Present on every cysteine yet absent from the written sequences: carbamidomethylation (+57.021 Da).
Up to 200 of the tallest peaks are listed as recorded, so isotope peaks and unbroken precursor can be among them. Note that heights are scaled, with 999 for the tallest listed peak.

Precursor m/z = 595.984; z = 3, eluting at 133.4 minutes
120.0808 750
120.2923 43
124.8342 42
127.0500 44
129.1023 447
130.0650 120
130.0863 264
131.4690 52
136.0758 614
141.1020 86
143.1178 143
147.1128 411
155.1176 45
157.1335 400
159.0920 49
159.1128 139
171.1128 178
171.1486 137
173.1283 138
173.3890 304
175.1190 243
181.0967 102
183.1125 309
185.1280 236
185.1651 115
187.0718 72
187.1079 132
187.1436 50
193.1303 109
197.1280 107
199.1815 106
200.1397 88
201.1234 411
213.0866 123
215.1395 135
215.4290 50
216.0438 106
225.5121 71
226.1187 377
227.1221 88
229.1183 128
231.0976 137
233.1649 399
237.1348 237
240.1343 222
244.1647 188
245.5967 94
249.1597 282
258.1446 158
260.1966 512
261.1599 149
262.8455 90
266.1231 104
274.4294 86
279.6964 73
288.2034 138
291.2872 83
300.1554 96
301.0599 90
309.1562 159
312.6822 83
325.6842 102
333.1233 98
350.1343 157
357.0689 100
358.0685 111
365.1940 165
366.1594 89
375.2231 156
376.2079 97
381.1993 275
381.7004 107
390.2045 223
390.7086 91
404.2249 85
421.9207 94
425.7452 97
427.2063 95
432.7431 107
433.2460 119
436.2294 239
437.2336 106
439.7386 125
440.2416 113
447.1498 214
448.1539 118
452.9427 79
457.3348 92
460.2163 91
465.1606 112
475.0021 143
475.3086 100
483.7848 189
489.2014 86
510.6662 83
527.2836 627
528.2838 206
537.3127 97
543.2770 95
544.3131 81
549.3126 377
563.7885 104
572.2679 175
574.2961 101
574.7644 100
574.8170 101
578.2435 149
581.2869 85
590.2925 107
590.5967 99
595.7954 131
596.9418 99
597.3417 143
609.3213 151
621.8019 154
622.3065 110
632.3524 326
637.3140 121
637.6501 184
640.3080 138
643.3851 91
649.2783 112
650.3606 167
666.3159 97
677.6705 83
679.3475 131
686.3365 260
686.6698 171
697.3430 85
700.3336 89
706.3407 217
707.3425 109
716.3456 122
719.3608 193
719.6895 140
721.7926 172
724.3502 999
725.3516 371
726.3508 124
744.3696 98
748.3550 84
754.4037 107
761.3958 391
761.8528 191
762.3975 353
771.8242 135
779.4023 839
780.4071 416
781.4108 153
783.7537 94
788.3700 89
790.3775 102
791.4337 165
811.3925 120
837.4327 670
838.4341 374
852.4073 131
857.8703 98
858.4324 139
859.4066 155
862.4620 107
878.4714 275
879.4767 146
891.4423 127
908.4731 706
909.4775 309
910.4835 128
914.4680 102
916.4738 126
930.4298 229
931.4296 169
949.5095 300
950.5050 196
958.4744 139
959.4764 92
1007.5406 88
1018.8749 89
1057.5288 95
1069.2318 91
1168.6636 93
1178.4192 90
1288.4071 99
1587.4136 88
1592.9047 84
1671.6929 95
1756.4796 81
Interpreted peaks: 724.3502 -> y(6); 779.4023 -> b(7); 120.0808 -> Imm-F; 908.4731 -> y(8); 837.4327 -> y(7); 260.1966 -> y(2); 129.1023 -> y(1)-H2O; 780.4071 -> b(7) 13C; 147.1128 -> y(1); 201.1234 -> int. EV-CO; 157.1335 -> int. AL-CO; 761.3958 -> b(7)-H2O; 549.3126 -> b(5); 838.4341 -> y(7) 13C; 725.3516 -> y(6) 13C; 762.3975 -> b(7)-H2O 13C; 632.3524 -> b(6)-H2O; 909.4775 -> y(8) 13C; 949.5095 -> b(9); 381.1993 -> b(7)-H2O 2+; 878.4714 -> b(8); 130.0863 -> y(1)-NH3; 436.2294 -> b(4); 237.1348 -> b(2); 185.1280 -> int. AL; 390.2045 -> b(7) 2+; 706.3407 -> y(6)-H2O; 950.5050 -> b(9) 13C; 171.1128 -> int. VA; 650.3606 -> b(6); 365.1940 -> b(3); 350.1343 -> int. S(fo)SF; 375.2231 -> y(3); 781.4108 -> b(7) 13C2; 609.3213 -> y(5); 879.4767 -> b(8) 13C; 143.1178 -> int. VA-CO; 231.0976 -> int. TE; 215.1395 -> int. LT; 229.1183 -> int. EV; 910.4835 -> y(8) 13C2; 891.4423 -> y(8)-NH3; 439.7386 -> b(8) 2+; 726.3508 -> y(6) 13C2; 213.0866 -> int. TE-H2O; 440.2416 -> b(8) 2+ 13C; 465.1606 -> int. S(fo)SFD; 707.3425 -> y(6)-H2O 13C; 381.7004 -> b(7)-H2O 2+ 13C; 197.1280 -> int. LT-H2O; 437.2336 -> b(4) 13C; 266.1231 -> int. HQ; 325.6842 -> b(6) 2+; 300.1554 -> int. EVA; 390.7086 -> b(7) 2+ 13C; 1007.5406 -> y(9); 187.1436 -> int. LT-CO
Best match: VHQALTEVAIS(fo)SFDIK (prob. 0.55); VHQALTEVAISS(fo)FDIK (prob. 0.35)
Observed mass: 1784.930 Da

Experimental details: Conditions of this sample: organism: human gut microbiota; material: fecal microbes (stool). Digestion was done with trypsin. The spectra come from Orbitrap Fusion, and fragmentation was by HCD.